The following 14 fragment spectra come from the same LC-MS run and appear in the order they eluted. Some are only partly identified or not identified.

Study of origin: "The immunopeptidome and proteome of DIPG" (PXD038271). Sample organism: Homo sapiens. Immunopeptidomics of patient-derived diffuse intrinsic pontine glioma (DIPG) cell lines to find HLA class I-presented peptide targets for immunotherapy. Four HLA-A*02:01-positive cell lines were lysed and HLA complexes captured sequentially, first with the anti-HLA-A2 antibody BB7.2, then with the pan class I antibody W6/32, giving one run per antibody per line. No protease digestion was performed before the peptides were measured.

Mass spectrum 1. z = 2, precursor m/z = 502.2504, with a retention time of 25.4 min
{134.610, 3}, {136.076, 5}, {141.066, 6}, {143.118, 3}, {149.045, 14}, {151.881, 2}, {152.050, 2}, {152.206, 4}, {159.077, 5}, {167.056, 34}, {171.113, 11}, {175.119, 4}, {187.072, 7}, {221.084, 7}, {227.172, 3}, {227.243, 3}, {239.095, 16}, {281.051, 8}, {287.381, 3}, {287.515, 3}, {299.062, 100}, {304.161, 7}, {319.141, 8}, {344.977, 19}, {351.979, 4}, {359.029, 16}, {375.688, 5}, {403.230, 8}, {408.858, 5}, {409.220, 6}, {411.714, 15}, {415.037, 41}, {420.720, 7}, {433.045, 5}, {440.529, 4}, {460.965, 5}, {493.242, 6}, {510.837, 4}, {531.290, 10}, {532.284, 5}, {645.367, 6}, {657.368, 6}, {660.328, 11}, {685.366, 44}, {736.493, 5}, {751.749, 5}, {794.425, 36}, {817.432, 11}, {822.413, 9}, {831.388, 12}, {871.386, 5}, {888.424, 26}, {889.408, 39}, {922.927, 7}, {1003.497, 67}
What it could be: no confident match

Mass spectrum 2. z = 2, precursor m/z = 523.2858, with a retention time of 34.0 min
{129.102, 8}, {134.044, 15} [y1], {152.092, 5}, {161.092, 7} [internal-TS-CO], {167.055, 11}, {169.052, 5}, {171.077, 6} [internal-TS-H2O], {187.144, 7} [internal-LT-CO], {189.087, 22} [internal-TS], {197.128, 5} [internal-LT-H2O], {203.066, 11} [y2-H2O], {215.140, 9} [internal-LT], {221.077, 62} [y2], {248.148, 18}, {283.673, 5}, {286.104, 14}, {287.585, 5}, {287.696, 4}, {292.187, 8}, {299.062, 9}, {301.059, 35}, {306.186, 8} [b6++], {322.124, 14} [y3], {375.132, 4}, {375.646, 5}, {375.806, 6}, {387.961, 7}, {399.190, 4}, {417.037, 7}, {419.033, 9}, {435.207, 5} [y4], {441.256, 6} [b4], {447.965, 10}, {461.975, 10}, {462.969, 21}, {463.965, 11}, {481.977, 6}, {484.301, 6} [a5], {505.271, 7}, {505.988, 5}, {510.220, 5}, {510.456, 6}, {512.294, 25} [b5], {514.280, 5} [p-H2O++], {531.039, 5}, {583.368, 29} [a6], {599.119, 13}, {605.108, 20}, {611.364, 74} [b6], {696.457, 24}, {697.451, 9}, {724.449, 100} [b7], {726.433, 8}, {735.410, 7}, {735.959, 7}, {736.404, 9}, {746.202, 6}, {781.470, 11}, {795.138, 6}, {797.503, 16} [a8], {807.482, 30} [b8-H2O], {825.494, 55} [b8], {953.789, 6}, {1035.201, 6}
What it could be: {"GRVQAVLTSD": "probable"}
Mods: none
Error: +0.6 ppm

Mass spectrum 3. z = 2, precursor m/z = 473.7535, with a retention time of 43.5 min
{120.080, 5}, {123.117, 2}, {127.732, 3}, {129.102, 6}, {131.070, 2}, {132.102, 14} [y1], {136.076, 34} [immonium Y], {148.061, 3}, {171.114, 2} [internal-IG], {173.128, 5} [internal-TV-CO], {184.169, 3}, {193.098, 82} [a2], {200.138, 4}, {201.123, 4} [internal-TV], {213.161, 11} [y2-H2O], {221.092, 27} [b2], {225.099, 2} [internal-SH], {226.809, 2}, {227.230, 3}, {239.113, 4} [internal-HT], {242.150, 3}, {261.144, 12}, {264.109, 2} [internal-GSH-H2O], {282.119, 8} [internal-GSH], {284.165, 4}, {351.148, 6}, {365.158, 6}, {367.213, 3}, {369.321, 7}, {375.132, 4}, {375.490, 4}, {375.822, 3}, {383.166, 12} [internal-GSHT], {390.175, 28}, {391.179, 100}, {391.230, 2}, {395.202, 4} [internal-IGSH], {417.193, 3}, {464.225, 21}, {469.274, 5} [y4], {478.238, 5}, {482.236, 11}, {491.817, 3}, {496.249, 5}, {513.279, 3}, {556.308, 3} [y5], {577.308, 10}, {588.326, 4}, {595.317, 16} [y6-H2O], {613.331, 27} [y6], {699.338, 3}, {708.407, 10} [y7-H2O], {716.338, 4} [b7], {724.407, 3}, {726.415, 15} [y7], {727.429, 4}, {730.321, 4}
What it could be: {"GYIGSHTVL": "confident"}
Mods: none
Error: +0.5 ppm

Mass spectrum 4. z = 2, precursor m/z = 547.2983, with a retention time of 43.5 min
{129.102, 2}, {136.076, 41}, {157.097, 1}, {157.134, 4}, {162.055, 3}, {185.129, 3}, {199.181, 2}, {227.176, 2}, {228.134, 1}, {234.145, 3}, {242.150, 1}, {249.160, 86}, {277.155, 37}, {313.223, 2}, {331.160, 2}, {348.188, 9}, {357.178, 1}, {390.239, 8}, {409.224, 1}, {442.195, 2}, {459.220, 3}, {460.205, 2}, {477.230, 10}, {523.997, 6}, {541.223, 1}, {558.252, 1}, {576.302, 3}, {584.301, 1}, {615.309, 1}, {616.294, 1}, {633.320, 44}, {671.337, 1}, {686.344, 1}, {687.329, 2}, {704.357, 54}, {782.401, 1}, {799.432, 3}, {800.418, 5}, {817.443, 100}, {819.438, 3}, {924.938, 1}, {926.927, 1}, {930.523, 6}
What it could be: none found

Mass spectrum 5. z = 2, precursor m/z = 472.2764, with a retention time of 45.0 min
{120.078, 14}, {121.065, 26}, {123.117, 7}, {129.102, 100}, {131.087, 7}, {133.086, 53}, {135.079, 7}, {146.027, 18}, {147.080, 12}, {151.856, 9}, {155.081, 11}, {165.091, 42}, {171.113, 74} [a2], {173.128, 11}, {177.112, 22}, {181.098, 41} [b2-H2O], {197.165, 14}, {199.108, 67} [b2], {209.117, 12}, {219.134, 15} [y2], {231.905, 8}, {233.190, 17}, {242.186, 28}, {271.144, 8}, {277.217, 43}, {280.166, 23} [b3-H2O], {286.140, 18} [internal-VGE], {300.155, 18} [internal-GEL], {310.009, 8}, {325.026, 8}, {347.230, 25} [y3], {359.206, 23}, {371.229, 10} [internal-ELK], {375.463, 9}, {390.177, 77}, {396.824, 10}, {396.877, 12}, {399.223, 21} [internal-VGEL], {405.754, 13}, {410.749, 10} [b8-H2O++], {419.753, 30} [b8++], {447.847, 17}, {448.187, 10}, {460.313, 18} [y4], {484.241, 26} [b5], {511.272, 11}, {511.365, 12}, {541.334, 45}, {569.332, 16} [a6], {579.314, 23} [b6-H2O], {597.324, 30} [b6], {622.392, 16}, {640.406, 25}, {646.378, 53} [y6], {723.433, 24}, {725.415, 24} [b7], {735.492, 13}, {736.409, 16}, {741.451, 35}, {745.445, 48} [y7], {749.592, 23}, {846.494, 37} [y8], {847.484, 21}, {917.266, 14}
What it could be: {"PTVGELKLS": "confident"}
Mods: none
Error: -0.4 ppm

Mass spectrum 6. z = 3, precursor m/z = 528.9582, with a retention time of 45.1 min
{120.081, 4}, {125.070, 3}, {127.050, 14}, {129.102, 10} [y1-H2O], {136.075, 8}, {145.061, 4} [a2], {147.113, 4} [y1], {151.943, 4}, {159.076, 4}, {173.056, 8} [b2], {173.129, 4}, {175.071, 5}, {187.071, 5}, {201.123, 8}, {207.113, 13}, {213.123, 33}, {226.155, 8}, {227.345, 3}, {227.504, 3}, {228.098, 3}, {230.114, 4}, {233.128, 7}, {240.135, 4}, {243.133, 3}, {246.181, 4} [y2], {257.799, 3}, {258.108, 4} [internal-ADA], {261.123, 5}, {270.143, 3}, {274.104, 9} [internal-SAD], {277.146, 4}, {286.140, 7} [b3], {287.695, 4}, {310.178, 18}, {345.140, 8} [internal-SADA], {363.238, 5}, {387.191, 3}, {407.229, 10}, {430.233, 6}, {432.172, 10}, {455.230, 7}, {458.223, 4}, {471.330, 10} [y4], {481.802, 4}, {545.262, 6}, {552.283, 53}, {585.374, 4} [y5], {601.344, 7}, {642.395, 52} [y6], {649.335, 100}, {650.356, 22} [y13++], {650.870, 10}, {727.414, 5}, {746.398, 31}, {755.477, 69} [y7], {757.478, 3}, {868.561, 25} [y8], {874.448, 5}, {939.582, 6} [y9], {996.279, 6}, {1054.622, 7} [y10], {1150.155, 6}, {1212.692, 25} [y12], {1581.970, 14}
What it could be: {"GDLSSADAILGNPKVK": "confident"}
Mods: none
Error: +0.6 ppm

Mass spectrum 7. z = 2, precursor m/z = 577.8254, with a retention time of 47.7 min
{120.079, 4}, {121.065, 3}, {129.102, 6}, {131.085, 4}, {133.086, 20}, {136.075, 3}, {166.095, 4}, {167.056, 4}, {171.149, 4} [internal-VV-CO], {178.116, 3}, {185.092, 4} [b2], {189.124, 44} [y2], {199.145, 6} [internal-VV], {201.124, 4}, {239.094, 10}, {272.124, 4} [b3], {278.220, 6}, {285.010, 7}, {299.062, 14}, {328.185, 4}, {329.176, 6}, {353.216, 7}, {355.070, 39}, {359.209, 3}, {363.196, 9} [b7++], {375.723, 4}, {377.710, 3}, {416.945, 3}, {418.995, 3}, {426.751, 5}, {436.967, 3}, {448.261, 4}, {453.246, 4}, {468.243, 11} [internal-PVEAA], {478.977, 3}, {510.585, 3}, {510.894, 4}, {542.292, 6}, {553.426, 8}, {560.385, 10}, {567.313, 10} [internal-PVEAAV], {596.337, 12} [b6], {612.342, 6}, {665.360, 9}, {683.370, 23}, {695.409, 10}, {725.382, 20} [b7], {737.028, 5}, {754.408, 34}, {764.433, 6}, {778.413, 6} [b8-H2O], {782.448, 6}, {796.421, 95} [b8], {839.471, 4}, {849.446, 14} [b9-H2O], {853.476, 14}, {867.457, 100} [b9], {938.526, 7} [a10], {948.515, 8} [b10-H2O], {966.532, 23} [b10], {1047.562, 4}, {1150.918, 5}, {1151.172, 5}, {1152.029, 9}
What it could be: {"(+42.01)-AASKPVEAAVVA": "confident"}
Mods: acetylation on the N-terminus
Error: +1.7 ppm

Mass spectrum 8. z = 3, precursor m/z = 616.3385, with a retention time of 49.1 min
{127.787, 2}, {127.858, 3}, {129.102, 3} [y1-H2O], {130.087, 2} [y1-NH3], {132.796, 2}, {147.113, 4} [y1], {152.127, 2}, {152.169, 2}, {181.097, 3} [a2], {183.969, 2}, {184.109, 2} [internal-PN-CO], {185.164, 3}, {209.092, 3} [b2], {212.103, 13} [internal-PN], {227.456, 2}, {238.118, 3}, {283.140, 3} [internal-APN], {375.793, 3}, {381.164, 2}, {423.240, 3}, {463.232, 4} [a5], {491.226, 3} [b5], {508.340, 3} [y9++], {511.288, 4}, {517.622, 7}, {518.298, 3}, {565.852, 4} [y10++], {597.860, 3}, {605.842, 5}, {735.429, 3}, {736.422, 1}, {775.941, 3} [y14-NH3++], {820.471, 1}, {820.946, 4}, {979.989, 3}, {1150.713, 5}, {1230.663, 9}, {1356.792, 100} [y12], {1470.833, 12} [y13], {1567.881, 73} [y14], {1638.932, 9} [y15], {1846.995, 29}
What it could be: {"(-17.03)-QPAPNPEDLKRATSIVK": "probable"}
Mods: cyclisation to pyroglutamate on the N-terminus
Error: -0.6 ppm

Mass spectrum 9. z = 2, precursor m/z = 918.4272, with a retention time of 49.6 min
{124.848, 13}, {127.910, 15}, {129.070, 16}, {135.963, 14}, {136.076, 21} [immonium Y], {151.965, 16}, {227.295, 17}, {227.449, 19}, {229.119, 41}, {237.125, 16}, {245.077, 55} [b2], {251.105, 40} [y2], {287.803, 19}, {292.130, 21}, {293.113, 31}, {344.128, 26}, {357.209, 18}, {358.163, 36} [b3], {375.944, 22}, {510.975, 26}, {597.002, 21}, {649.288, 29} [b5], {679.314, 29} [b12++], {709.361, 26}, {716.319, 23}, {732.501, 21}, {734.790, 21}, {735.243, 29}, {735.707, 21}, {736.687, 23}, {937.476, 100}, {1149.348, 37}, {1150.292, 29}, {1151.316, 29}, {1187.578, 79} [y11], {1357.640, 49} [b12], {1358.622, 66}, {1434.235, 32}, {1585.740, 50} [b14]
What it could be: {"EDIYQPRAPSAEVEMT": "probable"}
Mods: none
Error: -0.5 ppm

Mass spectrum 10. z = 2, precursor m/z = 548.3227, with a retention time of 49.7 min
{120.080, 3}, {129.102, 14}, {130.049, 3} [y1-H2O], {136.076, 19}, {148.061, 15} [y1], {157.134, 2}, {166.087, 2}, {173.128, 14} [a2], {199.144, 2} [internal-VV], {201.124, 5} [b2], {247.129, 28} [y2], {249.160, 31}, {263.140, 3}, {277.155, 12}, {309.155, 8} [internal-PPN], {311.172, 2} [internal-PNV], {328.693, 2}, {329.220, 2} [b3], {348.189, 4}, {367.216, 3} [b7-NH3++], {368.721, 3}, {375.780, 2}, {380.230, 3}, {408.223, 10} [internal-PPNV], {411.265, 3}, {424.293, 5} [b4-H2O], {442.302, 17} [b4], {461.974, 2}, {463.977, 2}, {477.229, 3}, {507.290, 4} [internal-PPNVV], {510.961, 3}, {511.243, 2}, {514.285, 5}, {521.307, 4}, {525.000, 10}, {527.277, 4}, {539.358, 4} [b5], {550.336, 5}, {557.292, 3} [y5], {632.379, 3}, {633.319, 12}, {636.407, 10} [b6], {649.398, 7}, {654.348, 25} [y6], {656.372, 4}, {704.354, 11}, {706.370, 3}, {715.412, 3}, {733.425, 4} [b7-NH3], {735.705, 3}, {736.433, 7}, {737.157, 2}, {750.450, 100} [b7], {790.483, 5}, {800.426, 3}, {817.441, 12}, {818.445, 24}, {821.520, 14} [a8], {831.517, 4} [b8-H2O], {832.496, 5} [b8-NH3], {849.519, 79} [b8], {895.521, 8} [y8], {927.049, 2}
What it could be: {"SLKLPPNVVE": "confident"}
Mods: none
Error: -2.5 ppm

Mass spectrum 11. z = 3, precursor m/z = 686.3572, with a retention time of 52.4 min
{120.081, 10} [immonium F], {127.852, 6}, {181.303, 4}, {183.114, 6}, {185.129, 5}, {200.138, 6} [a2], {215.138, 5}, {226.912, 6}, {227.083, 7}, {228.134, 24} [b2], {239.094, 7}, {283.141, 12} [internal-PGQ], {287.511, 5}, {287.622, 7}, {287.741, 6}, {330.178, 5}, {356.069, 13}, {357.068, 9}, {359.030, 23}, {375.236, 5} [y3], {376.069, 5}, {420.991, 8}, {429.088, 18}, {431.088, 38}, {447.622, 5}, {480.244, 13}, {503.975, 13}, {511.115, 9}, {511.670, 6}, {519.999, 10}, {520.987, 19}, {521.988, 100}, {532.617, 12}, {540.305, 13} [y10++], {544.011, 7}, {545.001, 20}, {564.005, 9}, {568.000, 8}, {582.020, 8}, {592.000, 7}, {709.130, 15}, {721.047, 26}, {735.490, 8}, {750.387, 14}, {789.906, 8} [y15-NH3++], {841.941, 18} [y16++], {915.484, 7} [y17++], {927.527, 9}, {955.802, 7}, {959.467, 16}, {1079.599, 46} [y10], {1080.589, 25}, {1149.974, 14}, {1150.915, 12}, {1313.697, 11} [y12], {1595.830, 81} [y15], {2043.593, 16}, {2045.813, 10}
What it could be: {"LNFSPGQSFPASQAHLRVT": "probable"}
Mods: none
Error: +0.4 ppm

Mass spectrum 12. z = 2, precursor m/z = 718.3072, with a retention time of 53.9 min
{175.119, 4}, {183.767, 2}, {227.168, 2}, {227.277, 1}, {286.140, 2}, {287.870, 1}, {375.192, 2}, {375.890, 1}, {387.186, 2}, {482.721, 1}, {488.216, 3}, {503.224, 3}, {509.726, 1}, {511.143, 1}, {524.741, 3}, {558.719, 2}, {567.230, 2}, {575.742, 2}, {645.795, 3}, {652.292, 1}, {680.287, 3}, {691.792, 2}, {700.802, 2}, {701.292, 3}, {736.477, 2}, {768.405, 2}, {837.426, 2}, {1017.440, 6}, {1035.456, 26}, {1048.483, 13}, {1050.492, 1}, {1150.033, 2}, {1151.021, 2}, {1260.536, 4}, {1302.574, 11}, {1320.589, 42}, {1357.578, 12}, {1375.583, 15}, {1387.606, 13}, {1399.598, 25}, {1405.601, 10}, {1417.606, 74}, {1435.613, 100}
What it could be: no confident match

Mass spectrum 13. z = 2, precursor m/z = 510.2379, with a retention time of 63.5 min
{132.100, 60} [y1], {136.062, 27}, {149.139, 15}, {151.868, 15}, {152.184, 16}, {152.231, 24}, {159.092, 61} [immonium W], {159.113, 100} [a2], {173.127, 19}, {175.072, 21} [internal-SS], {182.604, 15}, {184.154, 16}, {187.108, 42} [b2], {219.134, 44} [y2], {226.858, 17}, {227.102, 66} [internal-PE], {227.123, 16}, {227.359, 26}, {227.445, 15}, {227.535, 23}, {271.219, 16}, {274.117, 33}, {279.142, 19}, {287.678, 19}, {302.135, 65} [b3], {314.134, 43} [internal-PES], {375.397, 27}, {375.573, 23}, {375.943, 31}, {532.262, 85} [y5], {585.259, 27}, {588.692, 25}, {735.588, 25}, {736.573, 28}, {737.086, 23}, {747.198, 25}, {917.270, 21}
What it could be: {"SVDWPESSL": "probable"}
Mods: none
Error: +0.5 ppm

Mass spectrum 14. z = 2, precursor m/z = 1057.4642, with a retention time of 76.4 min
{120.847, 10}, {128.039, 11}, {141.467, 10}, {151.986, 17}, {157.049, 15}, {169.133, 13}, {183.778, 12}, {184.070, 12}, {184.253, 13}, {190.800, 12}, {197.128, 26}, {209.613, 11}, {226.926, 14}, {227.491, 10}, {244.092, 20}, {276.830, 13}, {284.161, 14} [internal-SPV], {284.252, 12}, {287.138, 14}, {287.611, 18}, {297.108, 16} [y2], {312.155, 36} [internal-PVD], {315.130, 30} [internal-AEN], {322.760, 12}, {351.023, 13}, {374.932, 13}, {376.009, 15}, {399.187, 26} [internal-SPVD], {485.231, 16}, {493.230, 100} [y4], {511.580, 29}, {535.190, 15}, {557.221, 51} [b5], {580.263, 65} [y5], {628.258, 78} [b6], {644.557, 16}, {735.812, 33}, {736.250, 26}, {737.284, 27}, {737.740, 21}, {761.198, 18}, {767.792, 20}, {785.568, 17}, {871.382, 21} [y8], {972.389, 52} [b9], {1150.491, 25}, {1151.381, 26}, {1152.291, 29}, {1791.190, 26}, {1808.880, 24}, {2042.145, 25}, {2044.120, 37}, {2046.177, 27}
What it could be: {"(+42.01)-AAENEASQESALGAYSPVDY": "probable"}
Mods: acetylation on the N-terminus
Error: +0.7 ppm